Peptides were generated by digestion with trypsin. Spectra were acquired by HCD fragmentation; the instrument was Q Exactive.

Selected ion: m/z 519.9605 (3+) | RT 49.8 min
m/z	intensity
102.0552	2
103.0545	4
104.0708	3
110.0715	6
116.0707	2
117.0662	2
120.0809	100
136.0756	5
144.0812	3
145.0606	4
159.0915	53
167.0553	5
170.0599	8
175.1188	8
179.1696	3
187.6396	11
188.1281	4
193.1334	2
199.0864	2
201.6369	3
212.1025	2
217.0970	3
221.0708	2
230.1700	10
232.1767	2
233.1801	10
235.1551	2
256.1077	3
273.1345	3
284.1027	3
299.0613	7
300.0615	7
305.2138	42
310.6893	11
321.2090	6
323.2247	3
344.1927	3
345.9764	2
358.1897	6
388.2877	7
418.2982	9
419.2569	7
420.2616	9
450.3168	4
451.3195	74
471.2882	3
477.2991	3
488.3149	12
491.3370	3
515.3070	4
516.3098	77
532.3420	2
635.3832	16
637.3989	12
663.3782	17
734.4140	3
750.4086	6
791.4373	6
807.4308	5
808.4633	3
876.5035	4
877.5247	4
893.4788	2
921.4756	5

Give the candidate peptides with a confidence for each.
  (+304.21)-PNFSGNWK(+304.21) | 99%

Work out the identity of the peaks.
imm. F = 120.0809, b2 = 516.3098, y1 = 451.3195, imm. W = 159.0915, cleaved tag = 305.2138, b3 = 663.3782, a3 = 635.3832, y2 = 637.3989, a2 = 488.3149, y2-NH3++ = 310.6893, y4-NH3 = 791.4373, b4 = 750.4086, b5 = 807.4308, b6 = 921.4756, int(SG) = 145.0606, y3-NH3 = 734.4140, y4 = 808.4633, int(SG-CO) = 117.0662, a6 = 893.4788

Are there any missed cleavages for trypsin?
No, none.

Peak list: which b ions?
b2, b3, b4, b5 and b6.

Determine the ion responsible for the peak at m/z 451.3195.
m/z 451.3195 = y1; the last residue (K), charge 1+.

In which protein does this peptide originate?
Cellular retinoic acid-binding protein 2 (CRABP2, P29373), residues 2 to 9.